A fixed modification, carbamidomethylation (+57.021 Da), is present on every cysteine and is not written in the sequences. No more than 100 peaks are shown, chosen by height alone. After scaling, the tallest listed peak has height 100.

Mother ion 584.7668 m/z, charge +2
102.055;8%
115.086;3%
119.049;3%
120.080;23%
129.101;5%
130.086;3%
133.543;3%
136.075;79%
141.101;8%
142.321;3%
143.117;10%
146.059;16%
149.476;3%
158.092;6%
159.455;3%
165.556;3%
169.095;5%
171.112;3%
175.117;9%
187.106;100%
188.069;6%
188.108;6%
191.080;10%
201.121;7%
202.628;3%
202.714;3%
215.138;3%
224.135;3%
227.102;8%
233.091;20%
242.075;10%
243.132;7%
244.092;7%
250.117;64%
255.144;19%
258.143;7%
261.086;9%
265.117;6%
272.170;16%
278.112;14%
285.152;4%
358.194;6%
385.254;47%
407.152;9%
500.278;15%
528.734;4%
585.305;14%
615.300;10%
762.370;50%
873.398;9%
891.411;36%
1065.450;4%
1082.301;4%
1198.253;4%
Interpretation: NYEFDDLPR [confident]
Modifications: none | Elemental formula: C52H73N13O18 | Calculated mass: 1167.5197 Da | Cleavages seen: 7 of 8 | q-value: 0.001 | Protein match: U3 small nucleolar ribonucleoprotein protein MPP10 (DASC09_010860, A0AAV5QGH2) | Position in protein: 387-395 | Specificity: one end was not made by the enzyme
Assigned peaks: 136.075 (Imm-Y) | 250.117 (a2) | 762.370 (y6) | 385.254 (y3) | 891.411 (y7) | 120.080 (Imm-F) | 255.144 (y2-NH3) | 272.170 (y2) | 500.278 (y4) | 278.112 (b2) | 615.300 (y5) | 261.086 (b2-NH3) | 175.117 (y1) | 407.152 (b3) | 873.398 (y7-H2O) | 102.055 (Imm-E) | 158.092 (y1-NH3)

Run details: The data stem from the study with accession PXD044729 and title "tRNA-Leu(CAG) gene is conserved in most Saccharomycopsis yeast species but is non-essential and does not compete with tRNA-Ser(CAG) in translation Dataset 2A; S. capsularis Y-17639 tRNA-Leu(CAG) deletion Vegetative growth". Sample organism: Saccharomycopsis capsularis. The enzyme used for digestion was trypsin. Measurements were performed with Q Exactive as the instrument. These are deconvoluted peaks, so an ion of higher charge, the precursor included, can appear at its 1+ m/z.